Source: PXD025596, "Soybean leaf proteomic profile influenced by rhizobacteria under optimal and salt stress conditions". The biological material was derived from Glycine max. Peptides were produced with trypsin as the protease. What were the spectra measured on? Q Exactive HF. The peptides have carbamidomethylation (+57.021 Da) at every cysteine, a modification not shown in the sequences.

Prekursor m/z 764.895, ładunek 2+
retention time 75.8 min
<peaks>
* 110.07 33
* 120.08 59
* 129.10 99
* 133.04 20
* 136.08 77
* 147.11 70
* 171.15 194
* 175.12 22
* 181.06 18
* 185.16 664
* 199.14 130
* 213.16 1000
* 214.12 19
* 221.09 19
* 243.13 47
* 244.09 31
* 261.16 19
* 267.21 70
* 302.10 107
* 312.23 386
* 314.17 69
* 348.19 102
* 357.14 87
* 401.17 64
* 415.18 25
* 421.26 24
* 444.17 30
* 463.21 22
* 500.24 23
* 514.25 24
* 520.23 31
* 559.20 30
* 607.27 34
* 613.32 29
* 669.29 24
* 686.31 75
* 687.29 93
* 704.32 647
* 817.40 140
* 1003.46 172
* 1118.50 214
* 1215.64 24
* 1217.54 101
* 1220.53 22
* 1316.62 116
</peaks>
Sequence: IVVVDGELPSGDSNK
Conf.: 99%
Intensity explained: 89%; Cleavages seen: 12 of 14; Protein: Phospholipase D (LOC100784434, I1M5T2); Protein's organism: Glycine max; Residues the ladder does not order: I1-V2, G6-E7
Fragment assignments: 147.11 is y1, 261.16 is y2, 348.19 is y3, 463.21 is y4, 520.23 is y5, 607.27 is y6, 704.32 is y7, 817.40 is y8, 1003.46 is y10, 1118.50 is y11, 1217.54 is y12, 1316.62 is y13, 213.16 is b2, 312.23 is b3, 129.10 is y1-H2O, 686.31 is y7-H2O, 687.29 is y7-NH3, 185.16 is a2, 171.15 is internal VV-CO, 199.14 is internal VV, 243.13 is internal EL, 302.10 is internal DGE, 314.17 is internal VVD, 357.14 is internal PSGD, 401.17 is internal VDGE, 415.18 is internal DGEL, 444.17 is internal PSGDS